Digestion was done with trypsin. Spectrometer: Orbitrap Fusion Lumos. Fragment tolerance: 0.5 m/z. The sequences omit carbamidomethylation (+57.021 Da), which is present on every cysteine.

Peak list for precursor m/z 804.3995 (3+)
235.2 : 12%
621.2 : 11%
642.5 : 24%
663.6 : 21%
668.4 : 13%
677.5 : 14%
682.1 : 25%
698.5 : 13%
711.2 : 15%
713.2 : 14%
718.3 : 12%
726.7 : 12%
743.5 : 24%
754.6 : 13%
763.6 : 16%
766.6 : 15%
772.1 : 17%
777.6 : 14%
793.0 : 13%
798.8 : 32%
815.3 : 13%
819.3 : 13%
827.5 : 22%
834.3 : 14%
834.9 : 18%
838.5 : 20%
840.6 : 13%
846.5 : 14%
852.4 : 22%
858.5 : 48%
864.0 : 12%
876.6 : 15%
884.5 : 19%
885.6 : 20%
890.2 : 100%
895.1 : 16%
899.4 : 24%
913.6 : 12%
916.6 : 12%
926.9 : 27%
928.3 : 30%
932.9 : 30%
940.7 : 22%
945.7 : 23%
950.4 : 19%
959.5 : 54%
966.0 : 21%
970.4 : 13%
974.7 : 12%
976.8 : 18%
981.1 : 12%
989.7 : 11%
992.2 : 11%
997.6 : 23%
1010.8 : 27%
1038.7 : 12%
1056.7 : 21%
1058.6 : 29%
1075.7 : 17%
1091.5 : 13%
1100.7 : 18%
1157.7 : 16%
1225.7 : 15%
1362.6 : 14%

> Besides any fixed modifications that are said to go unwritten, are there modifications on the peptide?
No.

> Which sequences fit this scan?
1) DFEESKGRGFSIVTDTPELQR: 0.99

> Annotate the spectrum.
235.2 a2
642.5 y5
677.5 b12²⁺
743.5 y6
777.6 b14²⁺
798.8 p-H2O³⁺
834.9 b15²⁺
838.5 y15²⁺
858.5 y7
876.6 b16-H2O²⁺
885.6 b16²⁺
959.5 y8
1010.8 y18²⁺
1058.6 y9